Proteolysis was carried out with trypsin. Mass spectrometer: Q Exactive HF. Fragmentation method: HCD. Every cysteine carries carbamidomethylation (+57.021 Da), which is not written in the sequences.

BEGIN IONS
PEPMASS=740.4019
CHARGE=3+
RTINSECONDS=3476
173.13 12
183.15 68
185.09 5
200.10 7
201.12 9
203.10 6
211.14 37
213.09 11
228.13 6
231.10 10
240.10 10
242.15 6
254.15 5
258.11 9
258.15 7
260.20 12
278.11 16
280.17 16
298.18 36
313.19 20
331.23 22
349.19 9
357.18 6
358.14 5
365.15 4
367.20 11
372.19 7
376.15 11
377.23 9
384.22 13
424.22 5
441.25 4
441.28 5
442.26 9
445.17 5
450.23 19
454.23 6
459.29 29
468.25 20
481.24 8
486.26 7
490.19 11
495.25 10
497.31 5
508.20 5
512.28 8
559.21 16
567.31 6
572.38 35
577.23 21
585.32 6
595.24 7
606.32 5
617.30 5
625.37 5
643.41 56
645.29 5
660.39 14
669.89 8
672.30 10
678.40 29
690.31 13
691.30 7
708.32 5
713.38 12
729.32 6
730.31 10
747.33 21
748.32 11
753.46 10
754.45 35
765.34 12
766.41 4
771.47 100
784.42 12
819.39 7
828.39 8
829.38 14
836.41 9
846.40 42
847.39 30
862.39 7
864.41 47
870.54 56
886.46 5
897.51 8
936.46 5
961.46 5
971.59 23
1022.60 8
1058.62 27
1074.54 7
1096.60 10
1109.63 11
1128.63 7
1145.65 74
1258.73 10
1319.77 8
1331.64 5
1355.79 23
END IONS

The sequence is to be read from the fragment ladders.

Precursor m/z 740.4019 at 3+ works out to 2218.184 Da neutral mass.

The y series goes from the C-terminus, and its starting value is water plus a proton (19.018):
y2 260.20: +241.18 = a gap that may be K + L/I (this step gives no order)
y3 331.23: +71.03 = A
y4 459.29: +128.06 = Q
y5 572.38: +113.09 = L/I
y6 643.41: +71.03 = A
y7 771.47: +128.06 = Q
y8 870.54: +99.07 = V
y9 971.59: +101.05 = T
y10 1058.62: +87.03 = S
y11 1145.65: +87.03 = S
y12 1258.73: +113.08 = L/I
y13 1355.79: +97.06 = P
From: last y ion; to: whole peptide (MH+); difference: 863.40 = an unassigned stretch

b ions: N-terminus first, starting mass one proton (1.007):
b2 231.10: +230.09 = a gap that may be E + T, or M + V (this step gives no order)
b4 508.20: +277.10 = a gap that may be N + Y (this step gives no order)
b5 595.24: +87.04 = S
b6 708.32: +113.08 = L/I
b7 765.34: +57.02 = G
b8 864.41: +99.07 = V
b9 961.46: +97.05 = P
b10 1074.54: +113.08 = L/I

These singly charged ions give only part of the sequence: [230.09 Da][277.10 Da]SLGVPLSSTVQALQA[241.18 Da]. L is written for L/I.

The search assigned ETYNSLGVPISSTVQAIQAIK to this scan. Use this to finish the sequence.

230.09 = ET (calculated 230.090)
277.10 = YN (calculated 277.106)
241.18 = IK (calculated 241.179)
Whole peptide: calculated 2218.185 Da, measured 2218.184.

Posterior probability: 99%
Peak annotations: 260.20 y(2), 331.23 y(3), 459.29 y(4), 572.38 y(5), 643.41 y(6), 771.47 y(7), 870.54 y(8), 971.59 y(9), 1058.62 y(10), 1145.65 y(11), 1258.73 y(12), 1355.79 y(13), 678.40 y(13)^2, 231.10 b(2), 508.20 b(4), 595.24 b(5), 708.32 b(6), 765.34 b(7), 864.41 b(8), 961.46 b(9), 1074.54 b(10), 441.28 y(4)-H2O, 442.26 y(4)-NH3, 754.45 y(7)-NH3, 1128.63 y(11)-NH3, 669.89 y(13)-NH3^2, 213.09 b(2)-H2O, 376.15 b(3)-H2O, 490.19 b(4)-H2O, 577.23 b(5)-H2O, 690.31 b(6)-H2O, 691.30 b(6)-NH3, 747.33 b(7)-H2O, 748.32 b(7)-NH3, 846.40 b(8)-H2O, 847.39 b(8)-NH3, 1331.64 b(13)-H2O, 203.10 a(2), 836.41 a(8), 173.13 internal-SL-CO, 183.15 internal-PI-CO, 200.10 internal-QA, 201.12 internal-SL, 211.14 internal-PI, 228.13 internal-VQ, 242.15 internal-IQ, 254.15 internal-GVP, 258.15 internal-SLG, 278.11 internal-YN, 280.17 internal-PIS-H2O, 298.18 internal-PIS, 313.19 internal-QAI, 365.15 internal-YNS, 372.19 internal-NSLG, 384.22 internal-AIQA, 441.25 internal-QAIQ, 486.26 internal-PISST, 585.32 internal-PISSTV